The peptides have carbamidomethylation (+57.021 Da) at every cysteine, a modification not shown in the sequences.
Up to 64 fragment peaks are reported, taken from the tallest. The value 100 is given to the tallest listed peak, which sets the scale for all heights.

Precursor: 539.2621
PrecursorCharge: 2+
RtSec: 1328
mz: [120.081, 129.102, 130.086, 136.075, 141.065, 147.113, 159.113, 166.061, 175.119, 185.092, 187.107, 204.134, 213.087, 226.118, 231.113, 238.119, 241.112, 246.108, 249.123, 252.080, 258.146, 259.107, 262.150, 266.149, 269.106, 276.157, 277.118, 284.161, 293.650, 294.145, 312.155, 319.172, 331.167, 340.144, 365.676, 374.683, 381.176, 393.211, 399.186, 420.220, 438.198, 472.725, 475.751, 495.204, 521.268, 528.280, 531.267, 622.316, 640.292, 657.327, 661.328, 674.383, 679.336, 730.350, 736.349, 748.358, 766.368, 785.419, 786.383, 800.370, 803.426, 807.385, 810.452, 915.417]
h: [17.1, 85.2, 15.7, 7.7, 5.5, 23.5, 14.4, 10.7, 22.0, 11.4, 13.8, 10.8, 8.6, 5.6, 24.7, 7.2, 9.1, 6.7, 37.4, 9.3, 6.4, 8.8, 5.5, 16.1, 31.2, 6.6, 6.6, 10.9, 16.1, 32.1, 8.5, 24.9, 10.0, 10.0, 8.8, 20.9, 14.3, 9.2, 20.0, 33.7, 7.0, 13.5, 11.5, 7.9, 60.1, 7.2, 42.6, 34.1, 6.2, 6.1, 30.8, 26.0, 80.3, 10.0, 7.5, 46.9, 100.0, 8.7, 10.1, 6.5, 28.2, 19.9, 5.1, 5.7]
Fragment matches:
175.12 → y1 +R
262.15 → y2 +S
319.17 → y3 +G
420.22 → y4 +T
521.27 → y5 +T
622.32 → y6 +T
679.34 → y7 +G
766.37 → y8 +S
213.09 → b2 +[-17.0265]-QT
312.16 → b3 +V
399.19 → b4 +S
661.33 → y7-18
331.17 → y7-18^2+
748.36 → y8-18
374.68 → y8-18^2+
294.15 → b3-18
381.18 → b4-18
438.20 → b5-18
640.29 → b7-18
185.09 → a2
284.16 → a3
159.11 → VS-28 internal
187.11 → VS internal
246.11 → SGT internal
First choice: [-17.0265]-QTVSGTTTGSR (99%)
Mods: cyclisation to pyroglutamate on the N-terminus | Formula: C42H72N14O19 | Precursor error: -0.2 ppm | From protein: Complement component C7 (c7a, A0A8C4FDD5) | Residues: 274-284 | Observed mass: 1076.510 Da | Order not fixed by the main ion series: Q1-T2
Likely co-fragmented peptide: MHALQCMGK, 2+, precursor 538.25. Ions: y1 147.11, y2 204.13, b2 269.11, b3 340.14, y4 495.20, y6 736.35, y7 807.39

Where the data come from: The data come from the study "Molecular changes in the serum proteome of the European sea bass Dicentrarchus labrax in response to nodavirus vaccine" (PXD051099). The material is from Dicentrarchus labrax. Sample details: material: blood serum. Digest: trypsin. The experiment used Orbitrap Exploris 480 as its mass spectrometer.